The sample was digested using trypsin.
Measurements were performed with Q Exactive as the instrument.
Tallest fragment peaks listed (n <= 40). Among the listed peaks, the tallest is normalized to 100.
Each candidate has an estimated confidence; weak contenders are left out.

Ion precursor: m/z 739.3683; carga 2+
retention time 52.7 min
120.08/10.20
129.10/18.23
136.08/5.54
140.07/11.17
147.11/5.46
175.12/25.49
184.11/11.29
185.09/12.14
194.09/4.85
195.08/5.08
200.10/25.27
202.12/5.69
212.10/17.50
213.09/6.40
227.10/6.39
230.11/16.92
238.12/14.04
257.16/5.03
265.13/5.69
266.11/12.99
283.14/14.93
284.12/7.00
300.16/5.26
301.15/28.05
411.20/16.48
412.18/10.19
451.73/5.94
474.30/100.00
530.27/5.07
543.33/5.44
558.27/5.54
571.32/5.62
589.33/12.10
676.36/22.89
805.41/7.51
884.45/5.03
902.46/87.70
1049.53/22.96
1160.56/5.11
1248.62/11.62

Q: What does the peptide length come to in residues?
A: A total of 13 residues.

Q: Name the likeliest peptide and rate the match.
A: QTAQFPESN(+0.98)SLVR (99%)

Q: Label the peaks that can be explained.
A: 120.08 (Imm-F) | 175.12 (y1) | 200.10 (AQ internal) | 202.12 (a2) | 212.10 (b2-H2O) | 213.09 (b2-NH3) | 227.10 (PE internal) | 230.11 (b2) | 257.16 (y2-NH3) | 283.14 (b3-H2O) | 284.12 (b3-NH3) | 301.15 (b3) | 411.20 (b4-H2O) | 412.18 (b4-NH3) | 451.73 (y8²⁺) | 474.30 (y4) | 558.27 (b5-H2O) | 571.32 (y5-H2O) | 589.33 (y5) | 676.36 (y6) | 805.41 (y7) | 884.45 (y8-H2O) | 902.46 (y8) | 1049.53 (y9) | 1160.56 (y10-NH3) | 1248.62 (y11)

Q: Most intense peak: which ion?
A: The peak at m/z 474.30 is y4: the last 4 residues (SLVR), charge 1+.